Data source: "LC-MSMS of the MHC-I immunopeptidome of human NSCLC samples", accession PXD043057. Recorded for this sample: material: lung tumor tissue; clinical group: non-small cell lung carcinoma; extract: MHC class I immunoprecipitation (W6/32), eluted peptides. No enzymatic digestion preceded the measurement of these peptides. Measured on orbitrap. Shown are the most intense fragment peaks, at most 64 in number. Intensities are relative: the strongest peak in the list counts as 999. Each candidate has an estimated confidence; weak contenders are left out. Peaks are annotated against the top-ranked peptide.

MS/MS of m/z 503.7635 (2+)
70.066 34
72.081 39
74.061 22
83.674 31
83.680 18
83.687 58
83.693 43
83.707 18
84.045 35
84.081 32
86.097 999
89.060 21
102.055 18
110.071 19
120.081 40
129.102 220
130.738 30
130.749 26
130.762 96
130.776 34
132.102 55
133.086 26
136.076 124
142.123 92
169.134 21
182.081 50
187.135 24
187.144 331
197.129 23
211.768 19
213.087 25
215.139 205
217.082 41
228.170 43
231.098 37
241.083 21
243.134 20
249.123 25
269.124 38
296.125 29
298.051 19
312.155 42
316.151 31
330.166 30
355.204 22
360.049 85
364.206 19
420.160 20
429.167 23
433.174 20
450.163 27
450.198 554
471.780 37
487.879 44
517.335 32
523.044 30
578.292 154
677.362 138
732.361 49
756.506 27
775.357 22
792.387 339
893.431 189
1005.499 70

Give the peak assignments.
* 182.081 = y1
* 296.125 = y2
* 450.198 = y4
* 578.292 = y5
* 677.362 = y6
* 792.387 = y7
* 893.431 = y8
* 215.139 = b2
* 330.166 = b3
* 433.174 = y4-NH3
* 775.357 = y7-NH3
* 197.129 = b2-H2O
* 312.155 = b3-H2O
* 187.144 = a2
* 217.082 = int TD
* 228.170 = int VK
* 269.124 = int PGN
* 316.151 = int TDV
* 70.066 = P immonium
* 72.081 = V immonium
* 74.061 = T immonium
* 84.081 = K-NH3 immonium
* 86.097 = L/I immonium
* 136.076 = Y immonium

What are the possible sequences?
ITDVKPGNY (confidence 0.99)

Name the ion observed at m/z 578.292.
m/z 578.292 is y5: the last 5 residues (KPGNY), charge 1+.